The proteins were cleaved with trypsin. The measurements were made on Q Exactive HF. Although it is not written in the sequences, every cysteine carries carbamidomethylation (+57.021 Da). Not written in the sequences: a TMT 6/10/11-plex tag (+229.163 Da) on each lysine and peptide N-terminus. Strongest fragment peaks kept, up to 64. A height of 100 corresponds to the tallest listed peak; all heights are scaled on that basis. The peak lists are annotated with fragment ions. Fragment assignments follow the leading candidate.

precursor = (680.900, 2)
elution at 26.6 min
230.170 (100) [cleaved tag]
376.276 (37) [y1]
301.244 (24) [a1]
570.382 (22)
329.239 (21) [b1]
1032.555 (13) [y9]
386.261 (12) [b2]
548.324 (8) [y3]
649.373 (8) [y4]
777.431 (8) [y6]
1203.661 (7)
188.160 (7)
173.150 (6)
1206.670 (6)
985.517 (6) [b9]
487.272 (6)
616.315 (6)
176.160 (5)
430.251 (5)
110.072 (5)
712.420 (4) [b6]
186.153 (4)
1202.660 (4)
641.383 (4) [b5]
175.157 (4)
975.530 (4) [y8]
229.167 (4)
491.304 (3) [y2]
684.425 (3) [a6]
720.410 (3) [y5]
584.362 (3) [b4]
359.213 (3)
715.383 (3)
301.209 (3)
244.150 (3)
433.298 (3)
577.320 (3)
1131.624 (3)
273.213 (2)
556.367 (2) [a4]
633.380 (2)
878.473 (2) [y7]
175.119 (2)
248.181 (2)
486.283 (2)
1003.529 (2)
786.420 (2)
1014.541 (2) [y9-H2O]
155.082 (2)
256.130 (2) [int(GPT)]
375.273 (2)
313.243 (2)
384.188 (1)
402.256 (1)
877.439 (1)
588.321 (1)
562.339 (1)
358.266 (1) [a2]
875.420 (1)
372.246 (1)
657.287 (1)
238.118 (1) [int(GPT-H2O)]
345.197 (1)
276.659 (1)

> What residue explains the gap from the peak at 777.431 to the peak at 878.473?
The gap equals 101.042 and corresponds to threonine (T), which has a residue mass of 101.048.

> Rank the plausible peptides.
VGPTGATGDK 0.99

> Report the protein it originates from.
Collagen alpha-2(V) chain (Col5a2, Q3U962), residues 1017 to 1026.